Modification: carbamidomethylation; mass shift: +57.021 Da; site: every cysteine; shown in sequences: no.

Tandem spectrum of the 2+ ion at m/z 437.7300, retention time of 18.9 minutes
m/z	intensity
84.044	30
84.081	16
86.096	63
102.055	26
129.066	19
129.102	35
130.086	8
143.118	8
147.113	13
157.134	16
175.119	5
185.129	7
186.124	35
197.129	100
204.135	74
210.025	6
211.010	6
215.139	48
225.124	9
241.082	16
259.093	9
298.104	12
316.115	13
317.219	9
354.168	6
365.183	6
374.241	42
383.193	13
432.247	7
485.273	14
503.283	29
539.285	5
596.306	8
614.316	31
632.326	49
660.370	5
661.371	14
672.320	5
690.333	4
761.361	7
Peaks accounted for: y1+ = 147.11 | y2+ = 204.14 | y3+ = 317.22 | y4+ = 374.24 | y5+ = 503.28 | y6+ = 632.33 | y1-H2O+ = 129.10 | y1-NH3+ = 130.09 | y2-H2O+ = 186.12 | y5-H2O+ = 485.27 | y6-H2O+ = 614.32 | b2-H2O+ = 225.12 | b3-H2O+ = 354.17 | a1+ = 102.06 | a2+ = 215.14 | int(EE-H2O) = 241.08 | int(EE) = 259.09 | int(EEG-H2O) = 298.10 | int(EEG) = 316.12 | imm(E-H2O) = 84.04 | imm(K-NH3) = 84.08 | imm(L/I) = 86.10
Top candidate: EIEEGIGK, probability 99%
Mods: none | Monoisotopic mass: 873.4444 Da | Share of listed intensity explained: 71% | Backbone bonds with an ion: 6 of 7 | From protein: Large ribosomal subunit protein uL29c (KIW84_071468, A0A9D4ZW27) | Organism: Pisum sativum

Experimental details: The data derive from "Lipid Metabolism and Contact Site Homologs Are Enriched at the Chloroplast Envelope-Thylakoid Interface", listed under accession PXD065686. This sample is of Lathyrus oleraceus origin. For digestion, trypsin was used. Acquisition was done on Orbitrap Eclipse.